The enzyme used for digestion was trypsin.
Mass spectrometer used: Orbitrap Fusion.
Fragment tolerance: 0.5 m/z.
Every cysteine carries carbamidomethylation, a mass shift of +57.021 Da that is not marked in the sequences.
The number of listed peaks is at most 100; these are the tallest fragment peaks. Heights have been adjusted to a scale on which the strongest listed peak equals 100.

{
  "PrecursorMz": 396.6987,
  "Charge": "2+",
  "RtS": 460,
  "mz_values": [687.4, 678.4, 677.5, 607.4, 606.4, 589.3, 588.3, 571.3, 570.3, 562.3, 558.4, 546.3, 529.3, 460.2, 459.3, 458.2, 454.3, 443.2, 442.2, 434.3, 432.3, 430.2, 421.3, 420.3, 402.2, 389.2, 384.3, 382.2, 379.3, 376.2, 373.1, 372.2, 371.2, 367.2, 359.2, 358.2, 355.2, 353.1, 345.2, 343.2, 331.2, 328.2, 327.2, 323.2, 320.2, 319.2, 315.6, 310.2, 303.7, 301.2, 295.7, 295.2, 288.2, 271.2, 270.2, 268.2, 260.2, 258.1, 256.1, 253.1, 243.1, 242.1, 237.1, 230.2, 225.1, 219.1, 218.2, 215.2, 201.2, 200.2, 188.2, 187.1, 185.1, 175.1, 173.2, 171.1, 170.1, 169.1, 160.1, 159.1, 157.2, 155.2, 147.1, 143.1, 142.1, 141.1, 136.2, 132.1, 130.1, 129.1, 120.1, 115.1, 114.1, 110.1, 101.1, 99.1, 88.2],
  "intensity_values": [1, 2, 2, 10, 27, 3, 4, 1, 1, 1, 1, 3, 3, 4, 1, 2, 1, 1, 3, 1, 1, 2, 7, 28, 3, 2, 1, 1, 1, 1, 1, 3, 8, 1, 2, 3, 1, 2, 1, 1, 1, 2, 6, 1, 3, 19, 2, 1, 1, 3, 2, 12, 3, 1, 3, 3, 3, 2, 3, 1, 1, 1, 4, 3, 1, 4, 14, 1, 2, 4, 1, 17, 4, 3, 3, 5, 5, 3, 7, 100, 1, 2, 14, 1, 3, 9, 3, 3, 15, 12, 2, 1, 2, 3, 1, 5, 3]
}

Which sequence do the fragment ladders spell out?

The precursor's neutral mass is 791.383 Da, given m/z 396.6987 and charge 2+.

y series, C-terminal residue first, counted from water plus a proton (19.018):
y1 147.1: +128.1 = K/Q
y2 218.2: +71.1 = A
y3 319.2: +101.0 = T
y4 420.3: +101.1 = T
y5 606.4: +186.1 = W
What is left from the last y ion to MH+: 186.0 = a gap that could be W, or A + D, or E + G, or S + V

These steps get as far as [gap 186.0]WTTA(K/Q), leaving the gaps open.

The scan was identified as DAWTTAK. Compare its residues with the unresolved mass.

186.0 Da is DA, whose residues add up to 186.064.
The peptide's calculated mass is 791.381 Da.

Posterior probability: 0.99
Ions assigned: 88.2 = a1, 129.1 = y1-H2O, 130.1 = y1-NH3, 147.1 = y1, 169.1 = b2-H2O, 187.1 = b2, 200.2 = y2-H2O, 218.2 = y2, 301.2 = y3-H2O, 319.2 = y3, 402.2 = y4-H2O, 420.3 = y4, 421.3 = y4 isotope, 588.3 = y5-H2O, 606.4 = y5, 607.4 = y5 isotope